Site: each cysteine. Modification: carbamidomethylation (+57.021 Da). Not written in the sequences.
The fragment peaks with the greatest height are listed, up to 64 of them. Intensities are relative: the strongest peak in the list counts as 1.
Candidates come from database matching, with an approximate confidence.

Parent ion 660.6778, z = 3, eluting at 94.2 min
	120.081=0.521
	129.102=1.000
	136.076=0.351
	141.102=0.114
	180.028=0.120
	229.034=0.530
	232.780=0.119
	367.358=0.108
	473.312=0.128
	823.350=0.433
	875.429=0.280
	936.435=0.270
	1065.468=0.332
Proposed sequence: KEEASDYLELDTIKNLV [probable, 90%]
Formula: C87H142N20O32
Mass error: +0.8 ppm
Intensity explained: 42%
Backbone bonds with an ion: 5 of 16
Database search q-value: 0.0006
Source protein: Endoplasmin (HSP90B1, P14625)
Location: 252-268
Organism: Homo sapiens
Explained peaks: 473.312 is y4+, 823.350 is b7+, 936.435 is b8+, 1065.468 is b9+, 875.429 is b15++, 136.076 is imm Y

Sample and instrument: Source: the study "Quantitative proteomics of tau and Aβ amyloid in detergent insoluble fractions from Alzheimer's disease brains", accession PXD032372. The sample was sourced from Homo sapiens. Experimental condition: material: frontal cortex; clinical group: Alzheimer's disease. The protein sample was treated with Lys-N for digestion. Mass spectrometer Orbitrap Eclipse, fragmentation HCD.